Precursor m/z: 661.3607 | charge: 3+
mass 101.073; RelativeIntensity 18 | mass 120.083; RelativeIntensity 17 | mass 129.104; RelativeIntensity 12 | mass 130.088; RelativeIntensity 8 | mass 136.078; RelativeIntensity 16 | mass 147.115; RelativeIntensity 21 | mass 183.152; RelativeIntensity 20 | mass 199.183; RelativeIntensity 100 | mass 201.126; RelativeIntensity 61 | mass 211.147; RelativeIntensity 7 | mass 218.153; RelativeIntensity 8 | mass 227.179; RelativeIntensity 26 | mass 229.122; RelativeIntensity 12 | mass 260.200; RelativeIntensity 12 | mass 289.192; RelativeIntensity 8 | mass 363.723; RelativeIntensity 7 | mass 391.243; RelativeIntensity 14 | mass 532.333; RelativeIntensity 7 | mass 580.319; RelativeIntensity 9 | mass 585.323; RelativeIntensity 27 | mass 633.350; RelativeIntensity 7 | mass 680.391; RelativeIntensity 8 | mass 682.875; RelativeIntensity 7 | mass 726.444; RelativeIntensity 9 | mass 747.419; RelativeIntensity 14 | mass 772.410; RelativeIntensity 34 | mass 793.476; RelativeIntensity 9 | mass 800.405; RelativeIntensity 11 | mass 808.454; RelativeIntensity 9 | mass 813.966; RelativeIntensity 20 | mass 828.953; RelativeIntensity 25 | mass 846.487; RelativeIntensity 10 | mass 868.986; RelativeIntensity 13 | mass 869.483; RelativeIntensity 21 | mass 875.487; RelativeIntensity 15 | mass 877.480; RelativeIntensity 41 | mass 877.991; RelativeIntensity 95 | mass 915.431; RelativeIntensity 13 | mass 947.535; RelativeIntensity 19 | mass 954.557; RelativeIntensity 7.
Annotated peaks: 147.115 is y1, 218.153 is y2, 289.192 is y3, 580.319 is y5, 800.405 is y7, 915.431 is y8, 772.410 is y13(2+), 828.953 is y14(2+), 877.480 is y15(2+), 585.323 is y15(3+), 229.122 is b2, 954.557 is b8, 129.104 is y1-H2O, 130.088 is y1-NH3, 201.126 is a2, 726.444 is internal-PLYRPV, 101.073 is imm Q, 136.078 is imm Y
Putative peptide: DLPLYRPVIDGYYQAAK, 0.99
Formula: C93H140N22O26; Calculated mass: 1981.0309 Da; Protein's organism: Carnobacterium divergens; Observed mass: 1981.060 Da; Order not fixed by the main ion series: D1-L2, Y5-V8, G11-Y12, Y13-Q14
Another precursor seems to contribute: LIQARPNIQTVEQVMLK/3 at m/z 661.05, with 227.179 is b2, 260.200 is y2, 391.243 is y3, 747.419 is y6, 793.476 is b7, 846.487 is y7, 947.535 is y8

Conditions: Recorded for this sample: material: bacterial cells; medium: meat simulation medium; time: exponential growth phase. The proteins were cleaved with trypsin. Instrument: Q Exactive HF-X, HCD.